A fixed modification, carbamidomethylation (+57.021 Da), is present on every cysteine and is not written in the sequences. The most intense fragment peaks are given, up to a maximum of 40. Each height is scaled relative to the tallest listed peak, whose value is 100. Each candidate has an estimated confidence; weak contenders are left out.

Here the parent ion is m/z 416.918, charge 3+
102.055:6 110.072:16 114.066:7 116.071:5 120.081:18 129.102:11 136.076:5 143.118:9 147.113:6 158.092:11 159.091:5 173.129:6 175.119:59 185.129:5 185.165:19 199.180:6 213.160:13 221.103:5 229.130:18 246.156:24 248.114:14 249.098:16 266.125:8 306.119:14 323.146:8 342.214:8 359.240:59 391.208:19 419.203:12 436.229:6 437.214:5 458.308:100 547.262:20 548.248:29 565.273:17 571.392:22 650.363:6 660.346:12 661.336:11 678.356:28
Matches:
1. QHGIELIVLAR 99%
Intensity explained: 85%
Cleavages seen: 9 of 10
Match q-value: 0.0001
Protein: Formyltetrahydrofolate deformylase (NCU09911, Q7S145)
Residues: 164-174
Species: Neurospora crassa
Precursor neutral mass: 1247.732 Da
Residues the ladder does not order: Q1-H2
Marked peaks: imm(E) at 102.055, imm(H) at 110.072, y1-NH3 at 158.092, y1 at 175.119, LA internal at 185.129, IV-CO internal at 185.165, IV internal at 213.160, y2-NH3 at 229.130, y2 at 246.156, b2-H2O at 248.114, b2-NH3 at 249.098, b2 at 266.125, b3-NH3 at 306.119, b3 at 323.146, y3-NH3 at 342.214, y3 at 359.240, b4-NH3 at 419.203, b4 at 436.229, HGIE internal at 437.214, y4 at 458.308, b5-H2O at 547.262, b5-NH3 at 548.248, b5 at 565.273, y5 at 571.392, a6 at 650.363, b6-H2O at 660.346, b6-NH3 at 661.336, b6 at 678.356

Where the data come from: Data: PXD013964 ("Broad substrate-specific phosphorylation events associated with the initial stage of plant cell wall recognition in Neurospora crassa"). The biological source of the sample is Neurospora crassa. Recorded for this sample: strain: FGSC 2489; genotype: wild type; medium: Vogel's salts, pre-grown on 2% sucrose; treatment: glucomannodextrins; dose: 2 mM; time: 2 minute. The digesting enzyme was trypsin. Instrument = Q Exactive.